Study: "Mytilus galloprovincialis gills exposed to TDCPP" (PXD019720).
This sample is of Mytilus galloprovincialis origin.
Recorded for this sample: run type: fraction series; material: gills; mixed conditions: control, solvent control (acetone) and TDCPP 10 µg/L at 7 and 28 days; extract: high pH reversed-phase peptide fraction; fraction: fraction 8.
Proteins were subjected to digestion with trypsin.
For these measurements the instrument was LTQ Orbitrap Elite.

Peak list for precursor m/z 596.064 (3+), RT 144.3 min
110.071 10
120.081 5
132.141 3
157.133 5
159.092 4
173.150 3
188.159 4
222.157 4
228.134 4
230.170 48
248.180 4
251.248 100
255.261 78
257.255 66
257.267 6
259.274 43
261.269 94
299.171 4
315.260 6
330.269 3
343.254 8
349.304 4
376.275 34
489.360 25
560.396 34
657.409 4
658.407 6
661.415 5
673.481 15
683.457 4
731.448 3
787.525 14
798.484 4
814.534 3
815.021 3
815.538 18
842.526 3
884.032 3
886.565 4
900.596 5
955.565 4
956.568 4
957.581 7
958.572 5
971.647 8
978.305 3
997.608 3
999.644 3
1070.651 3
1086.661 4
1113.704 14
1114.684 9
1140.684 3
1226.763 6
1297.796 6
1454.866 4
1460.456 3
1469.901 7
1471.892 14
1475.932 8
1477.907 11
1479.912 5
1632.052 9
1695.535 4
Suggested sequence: [TMT6plex]-LK[TMT6plex]DALNLAIK[TMT6plex]
Match confidence: 0.99
Other candidates: none close
Modifications: a TMT 6/10/11-plex tag on the N-terminus, a TMT 6/10/11-plex tag on K2 and a TMT 6/10/11-plex tag on K10; Chemical formula: C74[13C]12H151N16[15N]3O20; Calculated monoisotopic mass: 1785.1696 Da; Intensity explained: 30%; Bonds covered: 9 of 9; Residues whose order the peaks leave open: none
Identified fragments:
mz,ion
230.170,whole tag
299.171,int. ALN
315.260,a1
343.254,b1
376.275,y1
489.360,y2
560.396,y3
657.409,int. K[TMT6plex]DAL
673.481,y4
787.525,y5
815.538,b3
886.565,b4
900.596,y6
971.647,y7
999.644,b5
1086.661,y8
1113.704,b6